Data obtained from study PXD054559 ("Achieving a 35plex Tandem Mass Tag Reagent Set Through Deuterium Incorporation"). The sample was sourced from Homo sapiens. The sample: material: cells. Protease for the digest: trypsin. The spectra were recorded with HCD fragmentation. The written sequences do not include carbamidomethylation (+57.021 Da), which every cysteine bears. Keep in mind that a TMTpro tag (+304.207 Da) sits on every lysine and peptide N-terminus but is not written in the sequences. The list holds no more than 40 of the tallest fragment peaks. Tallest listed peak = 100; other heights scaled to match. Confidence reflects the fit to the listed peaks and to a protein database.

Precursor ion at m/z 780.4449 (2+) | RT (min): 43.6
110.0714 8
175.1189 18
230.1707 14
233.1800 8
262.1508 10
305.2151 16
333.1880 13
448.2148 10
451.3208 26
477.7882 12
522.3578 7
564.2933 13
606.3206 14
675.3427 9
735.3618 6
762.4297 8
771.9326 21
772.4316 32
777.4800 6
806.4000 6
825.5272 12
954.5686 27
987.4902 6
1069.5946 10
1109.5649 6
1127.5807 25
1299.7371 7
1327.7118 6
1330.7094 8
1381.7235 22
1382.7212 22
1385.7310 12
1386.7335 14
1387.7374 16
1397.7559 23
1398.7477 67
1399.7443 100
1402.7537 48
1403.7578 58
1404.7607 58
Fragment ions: 772.4316 (precursor-NH3(2+) iso1) | 954.5686 (y5) | 451.3208 (y1) | 771.9326 (precursor-NH3(2+)) | 305.2151 (cleaved tag) | 606.3206 (b2) | 477.7882 (y5(2+)) | 825.5272 (y4) | 1069.5946 (y6) | 1109.5649 (b6) | 806.4000 (b4) | 735.3618 (b3)
Leading candidate: WDEAFRK
Match probability: 99%
Next best: -
PTMs: only the fixed ones
Molecular formula: C60[13C]14H112N14[15N]4O18
Theoretical neutral mass: 1558.8753 Da
Bond coverage: 5 of 6
Species: Homo sapiens